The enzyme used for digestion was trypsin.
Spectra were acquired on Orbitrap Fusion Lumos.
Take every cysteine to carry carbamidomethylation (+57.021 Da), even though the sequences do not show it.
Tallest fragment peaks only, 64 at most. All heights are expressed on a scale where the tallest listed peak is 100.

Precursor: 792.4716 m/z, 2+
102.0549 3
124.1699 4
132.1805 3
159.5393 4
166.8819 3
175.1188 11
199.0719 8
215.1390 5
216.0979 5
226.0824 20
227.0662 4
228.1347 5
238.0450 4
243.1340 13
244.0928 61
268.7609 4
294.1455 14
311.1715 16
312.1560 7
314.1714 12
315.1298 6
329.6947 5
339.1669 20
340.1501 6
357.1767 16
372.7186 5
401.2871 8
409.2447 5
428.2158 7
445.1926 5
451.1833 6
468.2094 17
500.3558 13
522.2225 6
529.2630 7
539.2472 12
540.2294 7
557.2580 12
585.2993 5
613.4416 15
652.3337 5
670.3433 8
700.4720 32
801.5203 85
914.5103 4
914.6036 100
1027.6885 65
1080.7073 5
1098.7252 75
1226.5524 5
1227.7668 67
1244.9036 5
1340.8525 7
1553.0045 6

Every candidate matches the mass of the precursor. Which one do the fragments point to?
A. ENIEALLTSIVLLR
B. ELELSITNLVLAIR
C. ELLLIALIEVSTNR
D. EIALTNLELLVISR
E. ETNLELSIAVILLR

Candidate A, ENIEALLTSIVLLR.

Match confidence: near certain
Labelled peaks: 175.1188: y1, 401.2871: y3, 500.3558: y4, 613.4416: y5, 700.4720: y6, 801.5203: y7, 914.6036: y8, 1027.6885: y9, 1098.7252: y10, 1227.7668: y11, 1340.8525: y12, 244.0928: b2, 357.1767: b3, 557.2580: b5, 670.3433: b6, 1080.7073: y10-H2O, 226.0824: b2-H2O, 227.0662: b2-NH3, 339.1669: b3-H2O, 340.1501: b3-NH3, 468.2094: b4-H2O, 539.2472: b5-H2O, 540.2294: b5-NH3, 652.3337: b6-H2O, 102.0549: a1, 216.0979: a2, 529.2630: a5, 215.1390: int. LT, 228.1347: int. NI, 243.1340: int. IE, 314.1714: int. IEA, 428.2158: int. NIEA